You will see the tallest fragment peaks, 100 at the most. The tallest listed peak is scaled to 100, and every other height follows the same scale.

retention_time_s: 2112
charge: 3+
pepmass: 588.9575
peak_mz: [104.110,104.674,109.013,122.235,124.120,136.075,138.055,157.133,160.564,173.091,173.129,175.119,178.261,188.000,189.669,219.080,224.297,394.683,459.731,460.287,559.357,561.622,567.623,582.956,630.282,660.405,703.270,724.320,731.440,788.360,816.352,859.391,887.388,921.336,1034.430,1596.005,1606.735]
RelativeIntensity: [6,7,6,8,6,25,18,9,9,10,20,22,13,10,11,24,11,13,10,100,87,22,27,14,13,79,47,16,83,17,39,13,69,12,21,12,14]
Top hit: [Carbamidomethyl]-YSHEEIAM[Oxidation]ATVTALR
How sure: less likely
Could also be: YSH[Carbamidomethyl]EEIAM[Oxidation]ATVTALR - less likely; YSHEE[Carbamidomethyl]IAM[Oxidation]ATVTALR - less likely; YSHE[Carbamidomethyl]EIAM[Oxidation]ATVTALR - less likely
Localization is not certain.
Observed mass: 1763.851 Da
Fragment matches, taking the likeliest candidate: y4 (460.287) | y5 (559.357) | y7 (731.440) | y6 (660.405) | b7 (887.388) | b5 (703.270) | b6 (816.352) | parent-CH4SO 3+ (567.623) | imm(Y) (136.075) | int. AM[Oxidation] (219.080) | y1 (175.119) | b8 (1034.430) | a6 (788.360) | parent-H2O 3+ (582.956) | a7 (859.391) | int. AT (173.091)

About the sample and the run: Sample details: material: aldolase protein. Protease: trypsin. Fragmentation used: HCD.